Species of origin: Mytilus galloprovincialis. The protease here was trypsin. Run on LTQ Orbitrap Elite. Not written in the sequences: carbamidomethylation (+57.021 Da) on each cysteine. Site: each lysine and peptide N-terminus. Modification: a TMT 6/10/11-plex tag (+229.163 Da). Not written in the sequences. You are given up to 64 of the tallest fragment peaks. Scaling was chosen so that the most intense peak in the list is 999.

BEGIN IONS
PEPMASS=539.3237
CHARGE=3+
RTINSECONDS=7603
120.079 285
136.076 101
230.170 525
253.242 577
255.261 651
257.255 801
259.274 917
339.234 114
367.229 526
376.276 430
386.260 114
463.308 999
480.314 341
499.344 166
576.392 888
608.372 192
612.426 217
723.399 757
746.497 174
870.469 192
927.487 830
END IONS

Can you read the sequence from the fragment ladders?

Taking the precursor at m/z 539.3237 with its charge of 3+, we get a neutral mass of 1614.949 Da.

Here is the y series, read from the C-terminus and starting from water plus a proton (19.018):
y1 376.276: +357.258 = K(+229.16)
y2 463.308: +87.032 = S
y3 576.392: +113.084 = L/I
y5 746.497: +170.105 = possibly A + V, or G + L/I
Gap from the last y ion to MH+: 869.46 = a stretch of undetermined residues

We read the b series from the N-terminus, starting from a proton (1.007):
b1 367.229: +366.222 = H with the terminal +229.16
b2 480.314: +113.085 = L/I
b3 608.372: +128.058 = Q
b4 723.399: +115.027 = D
b5 870.469: +147.070 = F
b6 927.487: +57.018 = G

Joining the ladders at b 927.487 and y 576.392: 113.08 = L/I

With a calculated mass of 1614.950 Da, HLQDFGILSK is the matched peptide. The ladders do not distinguish L from I.

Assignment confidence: 99%
Explained peaks:
463.31	y(2)
576.39	y(3)
927.49	b(6)
723.40	b(4)
367.23	b(1)
230.17	intact tag
376.28	y(1)
480.31	b(2)
120.08	F immonium
608.37	b(3)
870.47	b(5)
746.50	y(5)
339.23	a(1)